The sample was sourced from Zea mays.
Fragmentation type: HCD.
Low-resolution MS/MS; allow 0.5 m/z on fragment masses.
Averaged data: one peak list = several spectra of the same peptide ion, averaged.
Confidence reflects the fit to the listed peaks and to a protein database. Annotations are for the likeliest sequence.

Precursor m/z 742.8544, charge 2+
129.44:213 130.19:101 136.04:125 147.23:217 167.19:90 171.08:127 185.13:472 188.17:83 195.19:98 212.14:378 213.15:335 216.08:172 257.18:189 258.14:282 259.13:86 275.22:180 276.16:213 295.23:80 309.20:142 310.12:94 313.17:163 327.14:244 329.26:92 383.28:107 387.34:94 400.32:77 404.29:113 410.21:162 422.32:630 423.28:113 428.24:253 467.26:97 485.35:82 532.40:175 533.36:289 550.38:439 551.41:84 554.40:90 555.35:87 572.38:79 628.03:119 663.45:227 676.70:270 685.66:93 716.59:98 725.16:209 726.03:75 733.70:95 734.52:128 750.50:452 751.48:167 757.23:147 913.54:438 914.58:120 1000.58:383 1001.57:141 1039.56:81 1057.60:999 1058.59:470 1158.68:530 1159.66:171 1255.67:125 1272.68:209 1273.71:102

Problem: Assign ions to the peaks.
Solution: 147.23 y1+ +K | 275.22 y2+ +Q | 422.32 y3+ +F | 550.38 y4+ +Q | 663.45 y5+ +I | 750.50 y6+ +S | 913.54 y7+ +Y | 1000.58 y8+ +S | 1057.60 y9+ +G | 1158.68 y10+ +T | 1272.68 y11+ +N | 685.66 y12++ +P | 327.14 b3+ +DPN | 428.24 b4+ +T | 485.35 b5+ +G | 572.38 b6+ +S | 130.19 y1-NH3+ | 257.18 y2-H2O+ | 404.29 y3-H2O+ | 532.40 y4-H2O+ | 533.36 y4-NH3+ | 1039.56 y9-H2O+ | 1255.67 y11-NH3+ | 195.19 b2-H2O+ | 309.20 b3-H2O+ | 410.21 b4-H2O+ | 467.26 b5-H2O+ | 185.13 a2+ | 400.32 a4+ | 136.04 imm(Y) | 423.28 y3+ M+1 | 551.41 y4+ M+1 | 751.48 y6+ M+1 | 914.58 y7+ M+1 | 1001.57 y8+ M+1 | 1058.59 y9+ M+1 | 1159.66 y10+ M+1 | 1273.71 y11+ M+1

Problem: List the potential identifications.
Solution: DPNTGSYSIQFQK [high, 99%]